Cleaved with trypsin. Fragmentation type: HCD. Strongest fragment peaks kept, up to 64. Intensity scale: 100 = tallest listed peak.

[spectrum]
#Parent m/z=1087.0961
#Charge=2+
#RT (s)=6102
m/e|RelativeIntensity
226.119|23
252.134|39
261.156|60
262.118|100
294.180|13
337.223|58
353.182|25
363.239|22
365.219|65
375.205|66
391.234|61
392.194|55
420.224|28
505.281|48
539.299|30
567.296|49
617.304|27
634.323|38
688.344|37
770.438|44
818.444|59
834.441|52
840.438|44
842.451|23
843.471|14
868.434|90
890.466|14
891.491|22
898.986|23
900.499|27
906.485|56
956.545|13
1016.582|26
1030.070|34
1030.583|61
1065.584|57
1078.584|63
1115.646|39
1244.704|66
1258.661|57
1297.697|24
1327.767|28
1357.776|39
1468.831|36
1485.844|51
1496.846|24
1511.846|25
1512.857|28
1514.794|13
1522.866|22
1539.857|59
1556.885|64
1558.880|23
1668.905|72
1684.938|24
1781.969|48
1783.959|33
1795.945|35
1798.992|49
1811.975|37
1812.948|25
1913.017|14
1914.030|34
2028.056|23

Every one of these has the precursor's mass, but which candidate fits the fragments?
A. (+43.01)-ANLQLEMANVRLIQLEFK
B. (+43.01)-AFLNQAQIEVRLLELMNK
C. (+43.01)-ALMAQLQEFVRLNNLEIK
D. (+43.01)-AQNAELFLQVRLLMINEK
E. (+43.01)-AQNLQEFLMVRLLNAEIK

Selected: B, (+43.01)-AFLNQAQIEVRLLELMNK. Matches among the b and y ions: 2 for A, 24 for B, 1 for C, 7 for D and 1 for E.

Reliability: 99%
Fragment assignments: {"262.118": "b2", "1668.905": "b14", "1244.704": "y10", "375.205": "b3", "1556.885": "y13", "1078.584": "p-NH3++", "261.156": "y2", "1539.857": "b13", "392.194": "y3", "1485.844": "y12", "1798.992": "y15", "505.281": "y4", "1781.969": "b15", "770.438": "b13++", "1357.776": "y11", "1115.646": "y9", "634.323": "y5", "688.344": "b6", "1468.831": "y12-NH3", "1030.070": "y17++", "617.304": "b5", "1016.582": "y8", "1684.938": "y14", "1522.866": "b13-NH3", "891.491": "b15++", "1913.017": "b16", "843.471": "y7-NH3", "956.545": "y16++"}